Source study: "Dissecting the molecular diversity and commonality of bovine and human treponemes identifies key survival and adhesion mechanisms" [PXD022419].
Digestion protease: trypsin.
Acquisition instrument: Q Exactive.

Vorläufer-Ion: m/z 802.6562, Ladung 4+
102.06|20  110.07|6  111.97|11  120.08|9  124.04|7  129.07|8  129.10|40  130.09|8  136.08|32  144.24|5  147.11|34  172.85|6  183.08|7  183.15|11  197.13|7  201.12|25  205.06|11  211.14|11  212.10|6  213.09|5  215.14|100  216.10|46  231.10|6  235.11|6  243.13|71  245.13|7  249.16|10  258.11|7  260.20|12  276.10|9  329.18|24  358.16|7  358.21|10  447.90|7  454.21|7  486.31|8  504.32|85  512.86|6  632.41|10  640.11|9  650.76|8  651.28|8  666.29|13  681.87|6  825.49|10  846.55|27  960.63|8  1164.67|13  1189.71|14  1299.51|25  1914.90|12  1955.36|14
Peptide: LEAGM[+15.9949]PLYGHEM[+15.9949]NEETLATELTLKPFIK - 90%
Mods: oxidation on M5 and oxidation on M12; Formula: C143H227N33O46S2; Monoisotopic mass: 3206.5879 Da; Precursor error: +2.4 ppm; Share of listed intensity explained: 64%; From protein: aminomethyltransferase (gcvT, S5ZVJ4); Position in protein: 231-258; Residues whose order the peaks leave open: L1-E2, A3-A18, T19-L21, T22-L23, P25-F26
Annotation: 215.14 a2; 504.32 y4; 243.13 b2; 129.10 y1-H2O; 147.11 y1; 136.08 imm. Y; 846.55 y7; 102.06 imm. E; 1189.71 y10; 260.20 y2; 211.14 PL internal; 205.06 GM[+15.9949] internal; 183.15 PL-CO internal; 358.21 PFI internal; 632.41 y5; 120.08 imm. F; 276.10 AGM[+15.9949] internal; 486.31 y4-H2O; 130.09 y1-NH3; 129.07 AG internal; 258.11 EAG internal; 245.13 PF internal; 231.10 ET internal; 110.07 imm. H; 213.09 ET-H2O internal